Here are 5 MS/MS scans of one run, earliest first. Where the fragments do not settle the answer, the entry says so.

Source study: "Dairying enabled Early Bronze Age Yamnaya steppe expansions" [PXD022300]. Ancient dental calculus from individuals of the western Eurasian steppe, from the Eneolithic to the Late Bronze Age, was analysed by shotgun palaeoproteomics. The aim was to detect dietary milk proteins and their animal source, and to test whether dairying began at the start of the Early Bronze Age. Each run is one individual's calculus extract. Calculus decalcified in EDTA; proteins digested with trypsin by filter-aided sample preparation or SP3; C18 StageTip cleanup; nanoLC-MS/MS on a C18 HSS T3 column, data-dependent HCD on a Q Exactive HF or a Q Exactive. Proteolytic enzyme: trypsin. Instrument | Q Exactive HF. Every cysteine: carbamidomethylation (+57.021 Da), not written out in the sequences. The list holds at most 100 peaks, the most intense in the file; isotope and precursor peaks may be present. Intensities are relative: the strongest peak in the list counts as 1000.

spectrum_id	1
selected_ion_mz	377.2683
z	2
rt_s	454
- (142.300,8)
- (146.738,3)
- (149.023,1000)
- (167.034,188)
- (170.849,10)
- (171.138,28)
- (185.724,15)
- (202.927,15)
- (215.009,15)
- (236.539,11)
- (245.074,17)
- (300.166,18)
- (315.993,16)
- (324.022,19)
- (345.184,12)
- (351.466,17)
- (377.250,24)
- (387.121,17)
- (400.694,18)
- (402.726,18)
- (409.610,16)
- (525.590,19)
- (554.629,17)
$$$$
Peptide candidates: unidentified

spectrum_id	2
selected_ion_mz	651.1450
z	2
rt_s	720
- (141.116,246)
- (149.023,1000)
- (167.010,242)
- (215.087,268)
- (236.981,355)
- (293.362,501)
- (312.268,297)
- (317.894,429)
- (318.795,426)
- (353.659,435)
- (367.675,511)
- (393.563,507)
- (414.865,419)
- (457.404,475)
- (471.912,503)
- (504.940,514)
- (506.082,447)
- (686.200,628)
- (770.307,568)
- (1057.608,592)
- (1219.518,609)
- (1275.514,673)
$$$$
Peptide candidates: not identified

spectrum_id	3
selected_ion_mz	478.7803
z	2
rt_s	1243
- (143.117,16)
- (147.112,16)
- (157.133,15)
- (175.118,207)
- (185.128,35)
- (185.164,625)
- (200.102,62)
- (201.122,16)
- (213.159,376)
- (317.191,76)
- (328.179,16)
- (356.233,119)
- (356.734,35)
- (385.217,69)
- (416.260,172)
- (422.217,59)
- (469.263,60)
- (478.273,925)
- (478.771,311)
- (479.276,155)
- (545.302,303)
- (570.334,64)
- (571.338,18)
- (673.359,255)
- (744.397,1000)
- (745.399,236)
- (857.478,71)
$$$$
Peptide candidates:
1) VLAQEVAAR 0.99
Mass error: +1.0 ppm
Peak assignments:
| m/z | ion |
|---|---|
| 157.133 | int. LA-CO |
| 175.118 | y1 |
| 185.128 | int. LA |
| 185.164 | a2 |
| 200.102 | int. AQ |
| 213.159 | b2 |
| 317.191 | y3 |
| 328.179 | y6-H2O++ |
| 416.260 | y4 |
| 545.302 | y5 |
| 673.359 | y6 |
| 744.397 | y7 |
| 745.399 | y7 iso1 |
| 857.478 | y8 |

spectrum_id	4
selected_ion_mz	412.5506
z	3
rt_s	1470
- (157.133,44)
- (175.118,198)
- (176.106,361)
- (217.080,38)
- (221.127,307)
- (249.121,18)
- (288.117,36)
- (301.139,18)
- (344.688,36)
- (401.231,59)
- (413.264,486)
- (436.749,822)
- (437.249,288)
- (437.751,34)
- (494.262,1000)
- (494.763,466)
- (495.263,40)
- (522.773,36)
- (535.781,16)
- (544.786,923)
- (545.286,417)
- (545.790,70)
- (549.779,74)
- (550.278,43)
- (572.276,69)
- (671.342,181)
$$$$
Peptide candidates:
1) FTDAIVERER 0.98
Mass error: -0.5 ppm
Peak assignments:
| m/z | ion |
|---|---|
| 175.118 | y1 |
| 217.080 | int. TD |
| 221.127 | a2 |
| 249.121 | b2 |
| 288.117 | int. TDA |
| 344.688 | y5++ |
| 401.231 | y6++ |
| 436.749 | y7++ |
| 437.249 | y7++ iso1 |
| 437.751 | y7++ iso2 |
| 494.262 | y8++ |
| 494.763 | y8++ iso1 |
| 495.263 | y8++ iso2 |
| 535.781 | y9-H2O++ |
| 544.786 | y9++ |
| 545.286 | y9++ iso1 |
| 545.790 | y9++ iso2 |
| 572.276 | y4-NH3 |
| 671.342 | y5-NH3 |

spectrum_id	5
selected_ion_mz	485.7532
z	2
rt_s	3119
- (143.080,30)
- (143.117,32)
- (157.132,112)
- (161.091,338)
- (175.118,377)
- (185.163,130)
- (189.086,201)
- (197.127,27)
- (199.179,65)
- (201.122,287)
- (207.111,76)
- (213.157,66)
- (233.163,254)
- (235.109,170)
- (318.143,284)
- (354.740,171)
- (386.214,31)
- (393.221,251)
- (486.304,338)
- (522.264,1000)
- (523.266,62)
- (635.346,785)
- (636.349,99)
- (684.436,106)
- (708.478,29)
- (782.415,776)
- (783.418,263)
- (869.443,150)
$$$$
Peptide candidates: no confident match